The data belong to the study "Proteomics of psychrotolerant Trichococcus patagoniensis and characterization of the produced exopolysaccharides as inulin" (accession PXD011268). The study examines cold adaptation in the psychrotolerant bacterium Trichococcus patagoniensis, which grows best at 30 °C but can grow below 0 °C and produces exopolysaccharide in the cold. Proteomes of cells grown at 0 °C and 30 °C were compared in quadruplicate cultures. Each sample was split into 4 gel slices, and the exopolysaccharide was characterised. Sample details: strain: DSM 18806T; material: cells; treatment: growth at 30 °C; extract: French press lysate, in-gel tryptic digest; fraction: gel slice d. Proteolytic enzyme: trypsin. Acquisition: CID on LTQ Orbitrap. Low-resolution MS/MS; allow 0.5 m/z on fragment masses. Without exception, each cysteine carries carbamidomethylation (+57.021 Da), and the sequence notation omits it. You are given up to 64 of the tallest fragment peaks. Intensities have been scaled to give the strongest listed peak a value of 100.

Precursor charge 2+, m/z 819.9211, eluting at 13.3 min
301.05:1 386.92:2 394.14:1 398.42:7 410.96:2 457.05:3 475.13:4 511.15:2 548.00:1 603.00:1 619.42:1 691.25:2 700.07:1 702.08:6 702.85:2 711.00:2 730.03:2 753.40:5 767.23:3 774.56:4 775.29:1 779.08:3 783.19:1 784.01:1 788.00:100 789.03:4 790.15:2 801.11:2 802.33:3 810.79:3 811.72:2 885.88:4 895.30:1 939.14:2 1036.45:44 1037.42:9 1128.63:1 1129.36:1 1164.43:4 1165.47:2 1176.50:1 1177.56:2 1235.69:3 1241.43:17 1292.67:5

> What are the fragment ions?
{"398.42": "y4", "753.40": "y8", "1036.45": "y11", "1164.43": "y12", "1235.69": "y13", "1292.67": "y14", "475.13": "b5", "1241.43": "b13", "457.05": "b5-18", "810.79": "p-18^2+", "1037.42": "y11 13C", "1165.47": "y12 13C"}

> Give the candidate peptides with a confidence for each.
M(ox)AQGAKPGEGGQLPGPK
Conf.: 0.99

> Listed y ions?
y4, y8, y11, y12, y13 and y14.

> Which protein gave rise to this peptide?
Glutamate synthase (NADH) large subunit (C8U37_10539, A0A2T5IMV9), residues 960 to 976.